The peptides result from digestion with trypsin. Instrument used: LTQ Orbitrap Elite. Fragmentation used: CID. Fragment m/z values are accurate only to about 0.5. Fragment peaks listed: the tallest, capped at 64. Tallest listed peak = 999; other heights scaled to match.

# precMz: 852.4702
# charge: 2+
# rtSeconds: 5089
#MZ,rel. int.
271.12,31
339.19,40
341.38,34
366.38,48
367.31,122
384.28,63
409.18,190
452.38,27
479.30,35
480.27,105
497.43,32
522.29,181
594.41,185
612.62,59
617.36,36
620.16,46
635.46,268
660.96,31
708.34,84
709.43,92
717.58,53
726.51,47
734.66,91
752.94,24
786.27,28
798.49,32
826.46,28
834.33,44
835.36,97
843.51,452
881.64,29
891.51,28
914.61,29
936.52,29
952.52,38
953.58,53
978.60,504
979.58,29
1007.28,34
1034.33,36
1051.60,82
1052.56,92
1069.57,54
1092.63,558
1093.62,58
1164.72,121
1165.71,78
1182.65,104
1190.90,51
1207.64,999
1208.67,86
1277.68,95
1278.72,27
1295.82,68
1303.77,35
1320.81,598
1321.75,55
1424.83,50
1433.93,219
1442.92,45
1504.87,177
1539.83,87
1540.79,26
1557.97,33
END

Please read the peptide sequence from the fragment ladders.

The precursor appears at m/z 852.4702 with charge 2+; its neutral mass is 1702.926 Da.

Beginning at water plus a proton (19.018), read the y ions from the C-terminus:
y 409.18: +390.16 = an unread stretch
y 522.29: +113.11 = L/I
y 635.46: +113.17 = L/I
y 734.66: +99.20 = V
y 881.64: +146.98 = F
y 978.60: +96.96 = P
y 1092.63: +114.03 = N
y 1207.64: +115.01 = D
y 1320.81: +113.17 = L/I
y 1433.93: +113.12 = L/I
y 1504.87: +70.94 = A
Whole peptide (MH+) minus the last y ion: 199.06 = a gap consistent with A + K/Q

From the N-terminus, the b series, with one proton (1.007) as its origin:
b 271.12: +270.11 = a gap consistent with N + R
b 384.28: +113.16 = L/I
b 497.43: +113.15 = L/I
b 726.51: +229.08 = a gap consistent with D + N, or K/Q + T
b 1069.57: +343.06 = an unread stretch
b 1182.65: +113.08 = L/I
b 1295.82: +113.17 = L/I
b 1442.92: +147.10 = F
(MH+ - H2O) less the final b ion: 243.00 = a gap consistent with D + K/Q, or E + N, or G + W, or R + S

Sequence with mass gaps: <199.06>ALLDNPFVLLF<243.00>. Mass does not tell L from I, so L stands for either.

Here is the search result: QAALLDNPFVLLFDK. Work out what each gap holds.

199.06: QA, 199.096 by calculation
243.00: DK, 243.122 by calculation
The whole peptide comes to 1702.929 Da, against 1702.926 measured.

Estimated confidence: confident
What each peak is:
271.12 b3
366.38 b4-H2O
367.31 b4-NH3
384.28 b4
409.18 y3
479.30 b5-H2O
480.27 b5-NH3
497.43 b5
522.29 y4
594.41 b6-H2O
617.36 y5-H2O
635.46 y5
660.96 y11(2+)
708.34 b7-H2O or y12-H2O(2+)
709.43 b7-NH3
726.51 b7
734.66 y6
752.94 y13(2+)
843.51 precursor-H2O(2+)
881.64 y7
952.52 b9-H2O
953.58 b9-NH3
978.60 y8
979.58 y8 13C
1051.60 b10-H2O
1052.56 b10-NH3
1069.57 b10
1092.63 y9
1093.62 y9 13C
1164.72 b11-H2O
1182.65 b11
1207.64 y10
1208.67 y10 13C
1277.68 b12-H2O
1295.82 b12
1303.77 y11-NH3
1320.81 y11
1321.75 y11 13C
1424.83 b13-H2O
1433.93 y12
1442.92 b13
1504.87 y13
1539.83 b14-H2O